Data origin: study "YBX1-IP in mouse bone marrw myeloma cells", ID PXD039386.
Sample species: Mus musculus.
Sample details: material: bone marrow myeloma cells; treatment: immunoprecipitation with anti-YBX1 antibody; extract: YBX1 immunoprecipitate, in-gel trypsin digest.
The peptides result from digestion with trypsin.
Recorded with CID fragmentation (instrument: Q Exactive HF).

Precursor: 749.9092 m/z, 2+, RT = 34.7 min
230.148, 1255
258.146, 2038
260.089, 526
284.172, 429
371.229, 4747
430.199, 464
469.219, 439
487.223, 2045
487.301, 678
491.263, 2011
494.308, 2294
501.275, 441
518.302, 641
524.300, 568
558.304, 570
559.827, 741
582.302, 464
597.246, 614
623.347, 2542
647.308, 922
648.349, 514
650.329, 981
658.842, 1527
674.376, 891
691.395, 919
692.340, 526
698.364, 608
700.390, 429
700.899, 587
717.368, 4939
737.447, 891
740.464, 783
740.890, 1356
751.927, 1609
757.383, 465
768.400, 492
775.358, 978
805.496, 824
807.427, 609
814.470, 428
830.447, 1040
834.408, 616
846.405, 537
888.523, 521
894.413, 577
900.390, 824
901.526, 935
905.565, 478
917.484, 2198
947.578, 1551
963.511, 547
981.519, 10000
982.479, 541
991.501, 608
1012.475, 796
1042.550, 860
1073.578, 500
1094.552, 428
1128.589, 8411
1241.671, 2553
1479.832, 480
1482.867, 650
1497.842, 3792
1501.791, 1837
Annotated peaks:
ion	m/z
y2 +HK	284.172
y4 +PL	494.308
y5 +E	623.347
y8 +PNF	981.519
y8^2+	491.263
y9 +F	1128.589
y10 +I	1241.671
b2 +[+57.0215]-SL	258.146
b3 +I	371.229
b4 +F	518.302
y8-H2O	963.511
a2	230.148
Matches:
#1 [+57.0215]-SLIFPNFEPLHK - low, 60%
Neutral mass: 1497.804 Da